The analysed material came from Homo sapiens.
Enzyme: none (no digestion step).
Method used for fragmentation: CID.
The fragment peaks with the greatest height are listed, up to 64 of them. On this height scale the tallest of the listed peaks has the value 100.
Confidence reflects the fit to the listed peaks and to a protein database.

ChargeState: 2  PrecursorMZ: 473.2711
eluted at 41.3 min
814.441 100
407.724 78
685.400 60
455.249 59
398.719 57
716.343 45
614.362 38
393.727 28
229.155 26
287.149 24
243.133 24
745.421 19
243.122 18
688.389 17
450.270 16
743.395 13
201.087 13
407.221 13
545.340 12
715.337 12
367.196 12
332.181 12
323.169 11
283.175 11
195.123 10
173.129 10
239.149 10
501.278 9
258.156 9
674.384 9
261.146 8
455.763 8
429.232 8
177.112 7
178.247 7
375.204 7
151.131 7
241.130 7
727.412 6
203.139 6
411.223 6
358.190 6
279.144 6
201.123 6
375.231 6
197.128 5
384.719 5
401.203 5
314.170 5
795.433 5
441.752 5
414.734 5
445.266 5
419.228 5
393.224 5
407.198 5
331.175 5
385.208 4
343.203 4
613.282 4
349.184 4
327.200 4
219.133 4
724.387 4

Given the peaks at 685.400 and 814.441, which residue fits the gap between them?
They sit 129.041 apart, and that matches glutamate (E) (residue mass 129.043).

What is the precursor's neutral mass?
From (m/z − 1.00728) × 2 we get 944.528 Da.

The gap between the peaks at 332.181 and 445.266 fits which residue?
The gap is 113.085, which matches leucine or isoleucine (L/I), residue mass 113.084.

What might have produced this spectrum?
TRVGSIAEL
How sure: 0.99

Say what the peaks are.
173.129 (SI-CO internal), 201.087 (AE internal), 201.123 (SI internal), 241.130 (b2-NH3), 243.133 (y2-H2O), 258.156 (b2), 261.146 (y2), 314.170 (y3-H2O), 332.181 (y3), 343.203 (b7++), 398.719 (b8-H2O++), 401.203 (SIAE internal), 407.724 (b8++), 445.266 (y4), 501.278 (b5), 614.362 (b6), 685.400 (b7), 688.389 (y7), 814.441 (b8)

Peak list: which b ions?
b2, b5, b6, b7 and b8.

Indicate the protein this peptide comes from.
Ankyrin repeat- and BTB/POZ domain-containing protein 3 (ABTB3, A6QL63), residues 420 to 428.

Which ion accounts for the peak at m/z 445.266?
The signal at m/z 445.266 corresponds to y4, namely the last 4 residues (IAEL), charge 1+.

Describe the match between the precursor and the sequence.
Against the calculated m/z of 473.2718, the error is -1.5 ppm.